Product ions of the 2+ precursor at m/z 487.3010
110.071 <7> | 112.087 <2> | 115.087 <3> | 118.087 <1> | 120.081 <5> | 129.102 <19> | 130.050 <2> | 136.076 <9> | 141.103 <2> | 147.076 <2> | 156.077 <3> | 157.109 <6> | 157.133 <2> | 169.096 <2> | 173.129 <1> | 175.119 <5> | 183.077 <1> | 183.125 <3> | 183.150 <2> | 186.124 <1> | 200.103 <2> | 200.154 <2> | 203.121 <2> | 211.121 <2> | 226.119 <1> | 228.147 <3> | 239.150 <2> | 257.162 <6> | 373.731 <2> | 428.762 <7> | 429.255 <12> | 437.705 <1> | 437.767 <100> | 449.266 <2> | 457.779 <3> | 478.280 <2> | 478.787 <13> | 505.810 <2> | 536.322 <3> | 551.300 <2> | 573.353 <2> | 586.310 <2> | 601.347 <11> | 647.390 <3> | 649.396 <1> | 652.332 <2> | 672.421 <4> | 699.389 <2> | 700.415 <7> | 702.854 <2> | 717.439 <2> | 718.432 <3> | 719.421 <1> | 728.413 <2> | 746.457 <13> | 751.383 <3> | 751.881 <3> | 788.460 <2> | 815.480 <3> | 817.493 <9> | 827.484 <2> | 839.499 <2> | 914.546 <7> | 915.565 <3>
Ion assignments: 118.09 is y1 | 536.32 is y4 | 746.46 is y6 | 373.73 is y6(2+) | 817.49 is y7 | 228.15 is b2 | 601.35 is b5 | 700.42 is b6 | 428.76 is b7(2+) | 257.16 is y2-NH3 | 211.12 is b2-NH3 | 200.15 is a2 | 573.35 is a5 | 672.42 is a6 | 478.79 is p-NH3(2+) | 112.09 is imm R-NH3 | 136.08 is imm Y
Proposed sequence: RAPIYVRV, probability 99%
Calculated mass: 972.5869 Da
Mass error: +0.6 ppm
Matched intensity: 29%
Source protein: Sulfotransferase 1A3 (SULT1A3, P0DMM9)
Location: 72-79
Order not shown by the fragments: P3-I4

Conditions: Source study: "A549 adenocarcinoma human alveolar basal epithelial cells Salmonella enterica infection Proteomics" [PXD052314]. Species in the dataset: Escherichia coli and Homo sapiens. Conditions of this sample: strain: A549; material: cells. Enzyme field: none; sample not digested. Which instrument and fragmentation? Orbitrap Exploris 480 and HCD.